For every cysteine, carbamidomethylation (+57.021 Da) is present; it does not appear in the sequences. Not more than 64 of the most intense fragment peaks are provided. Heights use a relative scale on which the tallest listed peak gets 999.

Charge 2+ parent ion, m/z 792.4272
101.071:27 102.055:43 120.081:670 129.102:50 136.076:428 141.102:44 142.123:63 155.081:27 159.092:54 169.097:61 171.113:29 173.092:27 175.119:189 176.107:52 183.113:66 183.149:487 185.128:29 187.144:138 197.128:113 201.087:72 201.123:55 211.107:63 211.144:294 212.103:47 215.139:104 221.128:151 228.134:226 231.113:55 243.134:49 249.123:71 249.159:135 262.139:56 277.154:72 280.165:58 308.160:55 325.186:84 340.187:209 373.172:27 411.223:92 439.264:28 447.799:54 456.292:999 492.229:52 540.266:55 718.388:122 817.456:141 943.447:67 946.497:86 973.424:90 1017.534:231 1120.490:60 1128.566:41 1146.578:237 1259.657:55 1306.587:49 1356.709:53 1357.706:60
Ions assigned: 102.055 -> E immonium, 120.081 -> F immonium, 141.102 -> internal-PA-CO, 169.097 -> internal-PA, 173.092 -> internal-EA-CO, 175.119 -> y1, 183.149 -> internal-PL-CO, 185.128 -> internal-AL, 201.087 -> internal-EA, 211.107 -> b2-NH3, 211.144 -> internal-PL, 212.103 -> internal-NP, 215.139 -> internal-LE-CO, 228.134 -> b2, 243.134 -> internal-LE, 308.160 -> b3-NH3, 325.186 -> b3, 340.187 -> internal-PLE, 411.223 -> internal-PLEA, 439.264 -> y4-NH3, 456.292 -> y4, 540.266 -> internal-PLEAE, 718.388 -> y6, 817.456 -> y7, 946.497 -> y8, 1017.534 -> y9, 1128.566 -> b10, 1146.578 -> y10, 1259.657 -> y11, 1356.709 -> y12, 1357.706 -> y12 M+1
Candidate: LNPLEAEVFDPALR (99%)
Modified residues: none | Elemental formula: C72H114N18O22 | Theoretical neutral mass: 1582.8355 Da | Cleavages seen: 9 of 13 | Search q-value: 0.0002 | Protein match: GST N-terminal domain-containing protein (Synpcc7942_0771, Q31Q66) | Protein positions: 310-323 | Protein's organism: Synechococcus elongatus | Measured neutral mass: 1582.840 Da

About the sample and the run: The biological material was derived from Synechococcus elongatus PCC 7942 = FACHB-805. The sample: strain: PCC 7942; material: isolated thylakoid membranes; genotype: wild type; medium: BG11; treatment: growth light (40 µmol photons m-2 s-1); time: 14 days. Protein digestion was performed with trypsin. Acquired on Q Exactive.